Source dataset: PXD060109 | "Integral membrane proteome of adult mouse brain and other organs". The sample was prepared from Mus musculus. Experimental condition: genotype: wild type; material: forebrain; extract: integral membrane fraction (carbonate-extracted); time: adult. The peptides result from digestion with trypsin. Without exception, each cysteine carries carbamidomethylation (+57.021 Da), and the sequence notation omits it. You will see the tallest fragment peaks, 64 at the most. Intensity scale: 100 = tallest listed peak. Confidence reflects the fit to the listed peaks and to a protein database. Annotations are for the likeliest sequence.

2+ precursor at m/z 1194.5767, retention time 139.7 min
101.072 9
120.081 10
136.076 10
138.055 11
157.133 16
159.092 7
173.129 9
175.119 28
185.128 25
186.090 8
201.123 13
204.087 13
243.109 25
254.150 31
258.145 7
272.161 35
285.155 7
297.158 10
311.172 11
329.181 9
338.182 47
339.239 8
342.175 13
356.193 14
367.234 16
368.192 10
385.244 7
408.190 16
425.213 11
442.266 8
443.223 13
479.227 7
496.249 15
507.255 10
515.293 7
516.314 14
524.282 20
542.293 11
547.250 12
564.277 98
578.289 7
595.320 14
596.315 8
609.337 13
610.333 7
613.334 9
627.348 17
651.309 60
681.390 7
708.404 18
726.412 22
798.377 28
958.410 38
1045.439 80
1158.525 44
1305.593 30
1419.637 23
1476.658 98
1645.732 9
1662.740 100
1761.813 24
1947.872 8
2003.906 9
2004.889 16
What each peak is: y1 +R = 175.119, y2 +Y = 338.182, y4 +PE = 564.277, y5 +S = 651.309, y6 +F = 798.377, y7 +C = 958.410, y8 +S = 1045.439, y9 +L = 1158.525, y10 +F = 1305.593, y11 +N = 1419.637, y12 +G = 1476.658, y13 +W = 1662.740, y14 +V = 1761.813, y17 +GGQ = 2003.906, b2 +AL = 185.128, b3 +S = 272.161, b4 +L = 385.244, b5 +G = 442.266, b7 +GQ = 627.348, b8 +V = 726.412, y4-NH3 = 547.250, b3-H2O = 254.150, b4-H2O = 367.234, b7-H2O = 609.337, b8-H2O = 708.404, a2 = 157.133, int(LS-CO) = 173.129, int(LS) = 201.123, int(GGQ) = 243.109, int(SLG) = 258.145, int(GQV) = 285.155, int(GGQV) = 342.175, int(LGGQ) = 356.193, Imm-Q = 101.072, Imm-F = 120.081, Imm-Y = 136.076, Imm-W = 159.092
Leading candidate: ALSLGGQVWGNFLSCFSPEYR - very high, 99%
Modified residues: only the fixed ones
Error: +0.8 ppm
Matched intensity: 78%
Backbone bonds with an ion: 17 of 20
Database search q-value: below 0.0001
Species: Mus musculus
Residues whose order the peaks leave open: A1-L2, G6-Q7, P18-E19